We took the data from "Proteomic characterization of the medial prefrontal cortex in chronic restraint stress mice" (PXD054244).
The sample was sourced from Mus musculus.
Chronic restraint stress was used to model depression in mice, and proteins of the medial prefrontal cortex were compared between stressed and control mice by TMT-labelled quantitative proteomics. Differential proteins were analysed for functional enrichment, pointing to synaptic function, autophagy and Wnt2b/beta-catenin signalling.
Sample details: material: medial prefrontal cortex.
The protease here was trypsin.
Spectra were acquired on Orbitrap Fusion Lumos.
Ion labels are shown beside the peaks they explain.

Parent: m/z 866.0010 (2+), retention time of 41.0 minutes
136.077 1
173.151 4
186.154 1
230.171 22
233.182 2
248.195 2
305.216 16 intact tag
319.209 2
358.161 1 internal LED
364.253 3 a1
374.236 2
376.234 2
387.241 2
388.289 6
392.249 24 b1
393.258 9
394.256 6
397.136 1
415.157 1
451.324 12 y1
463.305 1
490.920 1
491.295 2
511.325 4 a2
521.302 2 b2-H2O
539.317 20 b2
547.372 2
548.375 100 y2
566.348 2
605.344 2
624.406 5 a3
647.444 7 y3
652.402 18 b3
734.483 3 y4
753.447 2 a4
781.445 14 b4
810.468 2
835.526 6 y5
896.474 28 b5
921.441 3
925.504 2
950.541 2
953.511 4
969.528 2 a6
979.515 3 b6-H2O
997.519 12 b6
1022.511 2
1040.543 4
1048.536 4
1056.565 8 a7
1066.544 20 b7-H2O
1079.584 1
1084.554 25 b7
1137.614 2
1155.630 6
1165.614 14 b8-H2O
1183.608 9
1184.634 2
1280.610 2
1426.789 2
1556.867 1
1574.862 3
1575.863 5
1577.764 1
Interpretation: (+304.21)-SFLEDTSVPK(+304.21) (confidence 99%)
Modified residues: a TMTpro tag on the N-terminus and a TMTpro tag on K10; Mass error: +7.3 ppm; Matched intensity: 73%; Cleavages seen: 9 of 9; Taxon: Mus musculus; Observed mass: 1729.987 Da